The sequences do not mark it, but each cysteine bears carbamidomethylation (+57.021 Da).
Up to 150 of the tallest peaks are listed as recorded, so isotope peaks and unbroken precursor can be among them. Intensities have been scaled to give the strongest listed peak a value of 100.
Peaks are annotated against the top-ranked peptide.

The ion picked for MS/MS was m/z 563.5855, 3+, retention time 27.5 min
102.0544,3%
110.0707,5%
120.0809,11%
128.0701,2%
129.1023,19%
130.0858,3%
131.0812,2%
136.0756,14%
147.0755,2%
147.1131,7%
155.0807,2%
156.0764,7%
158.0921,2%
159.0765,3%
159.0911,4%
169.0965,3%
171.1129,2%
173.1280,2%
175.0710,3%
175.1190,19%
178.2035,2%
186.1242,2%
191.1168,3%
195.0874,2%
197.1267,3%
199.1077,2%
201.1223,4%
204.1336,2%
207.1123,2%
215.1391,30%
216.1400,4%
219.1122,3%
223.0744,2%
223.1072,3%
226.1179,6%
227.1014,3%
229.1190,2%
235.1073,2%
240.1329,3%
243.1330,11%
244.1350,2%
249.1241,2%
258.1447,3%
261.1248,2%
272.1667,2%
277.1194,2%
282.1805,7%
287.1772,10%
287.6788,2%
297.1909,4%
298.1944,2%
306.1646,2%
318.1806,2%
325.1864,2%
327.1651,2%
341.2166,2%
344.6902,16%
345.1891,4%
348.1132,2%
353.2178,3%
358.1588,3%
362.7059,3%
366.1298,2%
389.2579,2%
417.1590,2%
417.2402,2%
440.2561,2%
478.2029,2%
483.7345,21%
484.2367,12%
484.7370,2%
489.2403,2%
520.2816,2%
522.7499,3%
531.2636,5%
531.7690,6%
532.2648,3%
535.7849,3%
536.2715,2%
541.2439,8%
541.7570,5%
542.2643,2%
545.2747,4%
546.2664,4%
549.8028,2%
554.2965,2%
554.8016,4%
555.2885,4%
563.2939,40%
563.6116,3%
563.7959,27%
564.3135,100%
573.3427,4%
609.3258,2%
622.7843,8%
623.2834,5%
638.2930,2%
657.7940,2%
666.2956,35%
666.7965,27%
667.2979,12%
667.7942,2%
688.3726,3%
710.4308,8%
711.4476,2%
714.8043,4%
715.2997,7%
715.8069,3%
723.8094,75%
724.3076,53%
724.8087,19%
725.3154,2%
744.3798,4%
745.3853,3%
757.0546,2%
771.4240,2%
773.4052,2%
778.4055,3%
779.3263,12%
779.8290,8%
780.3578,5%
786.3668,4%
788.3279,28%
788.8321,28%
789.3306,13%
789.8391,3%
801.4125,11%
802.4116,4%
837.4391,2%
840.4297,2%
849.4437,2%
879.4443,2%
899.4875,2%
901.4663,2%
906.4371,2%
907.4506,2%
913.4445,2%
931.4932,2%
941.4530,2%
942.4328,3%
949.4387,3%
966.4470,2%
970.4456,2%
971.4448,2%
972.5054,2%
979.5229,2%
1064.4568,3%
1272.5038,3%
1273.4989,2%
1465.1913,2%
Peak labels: E immonium at 102.0544, Y immonium at 136.0756, y1-17 at 158.0921, y1 at 175.1190, a2 at 215.1391, a2 isotope at 216.1400, b2 at 243.1330, b2 isotope at 244.1350, y4^2+ at 287.1772, y4^2+ isotope at 287.6788, y5^2+ at 344.6902, y5^2+ isotope at 345.1891, b3 at 358.1588, internal DSY at 366.1298, y3 at 417.2402, y7^2+ at 483.7345, y7^2+ isotope at 484.2367, y7^2+ 2nd isotope at 484.7370, y8^2+ at 541.2439, y4 at 573.3427, y9^2+ at 622.7843, y9^2+ isotope at 623.2834, y10^2+ at 666.2956, y10^2+ isotope at 666.7965, y10^2+ 2nd isotope at 667.2979, y10^2+ 3rd isotope at 667.7942, y5 at 688.3726, y11-18^2+ at 714.8043, y11-17^2+ at 715.2997, y11-17^2+ isotope at 715.8069, y11^2+ at 723.8094, y11^2+ isotope at 724.3076, y11^2+ 2nd isotope at 724.8087, y11^2+ 3rd isotope at 725.3154, y12-18^2+ at 779.3263, y12-18^2+ isotope at 779.8290, y6-17 at 786.3668, y12^2+ at 788.3279, y12^2+ isotope at 788.8321, y12^2+ 2nd isotope at 789.3306, y12^2+ 3rd isotope at 789.8391, y7-17 at 949.4387, y7 at 966.4470, y8-17 at 1064.4568, b10 at 1272.5038, b10 isotope at 1273.4989
Sequences that fit:
1) LEDSYDYDDRLER (high, 99%)
Formula: C71H105N19O29
Theoretical neutral mass: 1687.7326 Da
Intensity explained: 53%
Backbone bonds with an ion: 10 of 12

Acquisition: Sample conditions: run type: standard. The fragmentation method was HCD. Material: synthetic peptides.